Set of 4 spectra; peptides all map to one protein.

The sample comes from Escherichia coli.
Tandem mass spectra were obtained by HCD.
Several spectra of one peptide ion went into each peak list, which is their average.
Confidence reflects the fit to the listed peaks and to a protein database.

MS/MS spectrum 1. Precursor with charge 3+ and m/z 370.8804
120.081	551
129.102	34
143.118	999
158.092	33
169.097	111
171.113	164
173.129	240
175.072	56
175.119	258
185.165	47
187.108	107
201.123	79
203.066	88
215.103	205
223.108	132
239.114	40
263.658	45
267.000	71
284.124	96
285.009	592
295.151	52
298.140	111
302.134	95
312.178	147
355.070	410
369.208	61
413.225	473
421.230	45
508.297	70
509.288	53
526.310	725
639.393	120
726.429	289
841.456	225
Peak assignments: 175.119 y1, 312.178 y2, 413.225 y3, 526.310 y4, 263.658 y4 2+, 639.393 y5, 726.429 y6, 841.456 y7, 421.230 y7 2+, 171.113 b2, 158.092 y1-NH3, 295.151 y2-NH3, 508.297 y4-H2O, 509.288 y4-NH3, 143.118 a2, 173.129 int. SI-CO, 175.072 int. DS-CO, 187.108 int. VD-CO, 201.123 int. SI, 203.066 int. DS, 215.103 int. VD, 239.114 int. TH, 284.124 int. VDS-H2O, 302.134 int. VDS
Likeliest peptide: GLVDSILTHR
Estimated confidence: firm

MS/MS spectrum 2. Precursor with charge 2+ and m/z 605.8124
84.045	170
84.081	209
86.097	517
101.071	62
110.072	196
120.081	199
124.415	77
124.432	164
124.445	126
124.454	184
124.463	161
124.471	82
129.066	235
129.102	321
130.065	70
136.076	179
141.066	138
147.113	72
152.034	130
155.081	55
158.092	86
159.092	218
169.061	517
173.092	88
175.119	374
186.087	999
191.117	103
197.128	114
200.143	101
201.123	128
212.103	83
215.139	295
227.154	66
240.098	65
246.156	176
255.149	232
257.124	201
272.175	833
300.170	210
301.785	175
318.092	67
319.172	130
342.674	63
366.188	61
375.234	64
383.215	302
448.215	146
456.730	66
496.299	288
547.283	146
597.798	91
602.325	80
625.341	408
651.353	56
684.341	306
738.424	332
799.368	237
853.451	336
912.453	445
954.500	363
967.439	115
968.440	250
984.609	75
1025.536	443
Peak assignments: 175.119 y1, 246.156 y2, 383.215 y3, 496.299 y4, 625.341 y5, 738.424 y6, 853.451 y7, 954.500 y8, 1025.536 y9, 186.087 b2, 257.124 b3, 366.188 y3-NH3, 169.061 b2-NH3, 240.098 b3-NH3, 158.092 a2, 155.081 int. AT-H2O, 173.092 int. AT, 84.045 imm(E-H2O), 86.097 imm(L/I), 101.071 imm(Q), 110.072 imm(H)
Likeliest peptide: GQATDIEIHAR
Estimated confidence: firm

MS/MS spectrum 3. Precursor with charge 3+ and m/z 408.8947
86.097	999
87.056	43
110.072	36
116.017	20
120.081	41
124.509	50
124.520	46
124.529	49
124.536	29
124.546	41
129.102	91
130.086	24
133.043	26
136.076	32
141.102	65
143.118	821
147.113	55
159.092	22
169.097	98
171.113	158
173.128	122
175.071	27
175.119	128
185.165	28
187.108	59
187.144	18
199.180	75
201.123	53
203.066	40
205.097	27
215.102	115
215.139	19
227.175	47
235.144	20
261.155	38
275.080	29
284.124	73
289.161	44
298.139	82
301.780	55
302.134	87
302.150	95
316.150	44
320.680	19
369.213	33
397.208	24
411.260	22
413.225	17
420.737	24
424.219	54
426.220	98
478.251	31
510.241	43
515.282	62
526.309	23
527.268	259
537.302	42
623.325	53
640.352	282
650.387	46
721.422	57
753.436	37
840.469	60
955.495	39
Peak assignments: 289.161 y2, 426.220 y3, 527.268 y4, 640.352 y5, 320.680 y5 2+, 753.436 y6, 840.469 y7, 420.737 y7 2+, 955.495 y8, 478.251 y8 2+, 171.113 b2, 510.241 y4-NH3, 623.325 y5-NH3, 143.118 a2, 173.128 int. SI-CO, 175.071 int. DS-CO, 187.108 int. VD-CO, 187.144 int. LT-CO, 199.180 int. IL-CO, 201.123 int. SI, 203.066 int. DS, 215.102 int. VD, 215.139 int. LT, 227.175 int. IL, 284.124 int. VDS-H2O, 298.139 int. DSI-H2O, 302.134 int. VDS, 316.150 int. DSI, 86.097 imm(L/I), 87.056 imm(N), 110.072 imm(H)
Likeliest peptide: GLVDSILTHRN
Estimated confidence: firm

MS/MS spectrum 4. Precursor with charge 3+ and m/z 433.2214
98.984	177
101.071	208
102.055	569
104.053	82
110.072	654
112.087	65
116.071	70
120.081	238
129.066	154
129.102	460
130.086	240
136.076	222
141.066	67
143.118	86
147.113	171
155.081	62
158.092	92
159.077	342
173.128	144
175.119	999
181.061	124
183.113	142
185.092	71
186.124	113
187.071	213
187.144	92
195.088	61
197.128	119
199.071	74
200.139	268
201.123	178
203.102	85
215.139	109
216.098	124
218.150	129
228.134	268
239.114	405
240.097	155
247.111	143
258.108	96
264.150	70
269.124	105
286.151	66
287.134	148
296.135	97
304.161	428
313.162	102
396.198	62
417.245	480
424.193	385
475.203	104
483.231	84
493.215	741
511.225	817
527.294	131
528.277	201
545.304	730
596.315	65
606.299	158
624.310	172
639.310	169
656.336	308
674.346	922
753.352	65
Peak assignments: 175.119 y1, 304.161 y2, 417.245 y3, 545.304 y4, 674.346 y5, 239.114 b2, 296.135 b3, 424.193 b4, 511.225 b5, 624.310 b6, 753.352 b7, 158.092 y1-NH3, 286.151 y2-H2O, 287.134 y2-NH3, 527.294 y4-H2O, 528.277 y4-NH3, 264.150 y4-H2O 2+, 656.336 y5-H2O, 493.215 b5-H2O, 247.111 b5-H2O 2+, 606.299 b6-H2O, 396.198 a4, 483.231 a5, 596.315 a6, 141.066 int. TG-H2O, 159.077 int. TG, 173.128 int. SL-CO, 183.113 int. SL-H2O, 201.123 int. SL, 216.098 int. QS, 240.097 int. EQ-H2O, 258.108 int. EQ, 101.071 imm(Q), 102.055 imm(E), 110.072 imm(H), 112.087 imm(R-NH3)
Likeliest peptide: HTGQSLEQIER
Estimated confidence: firm

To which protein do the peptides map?
ATP-dependent Clp protease proteolytic subunit (clpP, P0A6G7).

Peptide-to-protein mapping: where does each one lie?
GQATDIEIHAR (144-154), HTGQSLEQIER (170-180), GLVDSILTHR (197-206), GLVDSILTHRN (197-207).

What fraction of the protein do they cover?
Covered residues: 33/207 (16%).